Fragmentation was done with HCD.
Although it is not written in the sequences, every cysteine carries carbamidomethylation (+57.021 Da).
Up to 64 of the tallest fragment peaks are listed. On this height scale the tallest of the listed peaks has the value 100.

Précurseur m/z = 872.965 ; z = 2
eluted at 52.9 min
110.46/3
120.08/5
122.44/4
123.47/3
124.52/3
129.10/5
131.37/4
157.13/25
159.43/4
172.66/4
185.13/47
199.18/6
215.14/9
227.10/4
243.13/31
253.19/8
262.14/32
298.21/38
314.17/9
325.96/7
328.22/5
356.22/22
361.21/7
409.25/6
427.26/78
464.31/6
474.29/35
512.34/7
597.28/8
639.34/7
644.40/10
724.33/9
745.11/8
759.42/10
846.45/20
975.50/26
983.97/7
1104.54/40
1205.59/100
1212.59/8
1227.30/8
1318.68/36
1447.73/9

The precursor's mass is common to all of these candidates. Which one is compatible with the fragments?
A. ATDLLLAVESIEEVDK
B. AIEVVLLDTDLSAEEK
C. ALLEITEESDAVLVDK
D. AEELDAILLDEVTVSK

Option: C; peptide: ALLEITEESDAVLVDK.

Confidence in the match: confident
Fragment annotation: 129.10 y1-18; 157.13 a2; 185.13 b2; 215.14 internal IT; 243.13 internal LE; 262.14 y2; 298.21 b3; 356.22 internal LLE; 361.21 y3; 409.25 b4-18; 427.26 b4; 474.29 y4; 644.40 y6; 759.42 y7; 846.45 y8; 975.50 y9; 1104.54 y10; 1205.59 y11; 1318.68 y12; 1447.73 y13